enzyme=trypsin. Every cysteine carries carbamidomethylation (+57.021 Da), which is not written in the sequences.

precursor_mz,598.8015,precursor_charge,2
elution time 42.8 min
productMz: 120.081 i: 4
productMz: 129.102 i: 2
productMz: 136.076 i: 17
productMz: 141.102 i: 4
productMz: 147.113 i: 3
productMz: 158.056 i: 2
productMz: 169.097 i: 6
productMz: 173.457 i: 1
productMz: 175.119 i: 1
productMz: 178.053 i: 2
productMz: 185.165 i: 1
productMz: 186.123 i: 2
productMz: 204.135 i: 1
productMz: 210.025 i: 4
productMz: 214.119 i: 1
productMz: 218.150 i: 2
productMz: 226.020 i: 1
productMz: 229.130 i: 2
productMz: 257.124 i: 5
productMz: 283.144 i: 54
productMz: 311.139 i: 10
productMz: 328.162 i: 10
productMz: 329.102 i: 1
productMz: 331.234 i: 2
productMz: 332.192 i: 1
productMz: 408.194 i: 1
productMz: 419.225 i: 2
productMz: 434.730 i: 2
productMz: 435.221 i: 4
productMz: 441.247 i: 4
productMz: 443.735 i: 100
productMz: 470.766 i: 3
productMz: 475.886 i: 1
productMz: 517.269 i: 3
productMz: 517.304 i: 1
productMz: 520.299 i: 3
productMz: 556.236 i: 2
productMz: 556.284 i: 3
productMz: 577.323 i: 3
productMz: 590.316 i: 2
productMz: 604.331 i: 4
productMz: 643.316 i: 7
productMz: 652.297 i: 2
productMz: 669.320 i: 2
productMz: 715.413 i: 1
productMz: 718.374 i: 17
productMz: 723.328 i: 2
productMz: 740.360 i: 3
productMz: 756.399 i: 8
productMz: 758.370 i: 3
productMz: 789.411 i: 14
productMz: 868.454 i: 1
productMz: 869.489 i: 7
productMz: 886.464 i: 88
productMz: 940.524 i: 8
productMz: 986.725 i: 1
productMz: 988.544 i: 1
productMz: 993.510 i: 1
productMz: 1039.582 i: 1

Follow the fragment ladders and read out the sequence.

Precursor: m/z 598.8015; charge: 2+; neutral mass: 1195.588 Da.

y ladder as read from the C-terminus, with water plus a proton (19.018) as the base:
y1 147.113: +128.095 = K
y2 218.150: +71.037 = A
y3 331.234: +113.084 = L/I
y? 517.304: +186.070 = a mass that would fit W, or A + D, or E + G
y? 604.331: +87.027 = S
y? 718.374: +114.043 = N
y? 789.411: +71.037 = A
y? 886.464: +97.053 = P
Difference between MH+ and the last y ion: 310.13 = a mass that would fit F + Y

b series from the N-terminal end, starting value H+ (1.007):
b2 311.139: +310.132 = a mass that would fit F + Y
b3 408.194: +97.055 = P

Result: (310.132 Da)PANS(186.070 Da)LAK, incomplete where a mass is shown. L stands for leucine or isoleucine, which have the same mass.

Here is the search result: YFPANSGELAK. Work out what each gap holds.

310.132 = YF (calculated 310.132)
186.070 = GE (calculated 186.064)
Its calculated mass is 1195.587 Da, and the precursor gives 1195.588.

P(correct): 99%
What each peak is:
ion	m/z
y1	147.113
y2	218.150
y3	331.234
y5	517.304
y6	604.331
y7	718.374
y8	789.411
y9	886.464
y9++	443.735
y10++	517.269
b2	311.139
b3	408.194
y1-H2O	129.102
y9-H2O	868.454
y9-H2O++	434.730
y9-NH3++	435.221
a2	283.144
internal PA-CO	141.102
internal PA	169.097
internal PANSGE	556.236
Imm-F	120.081
Imm-Y	136.076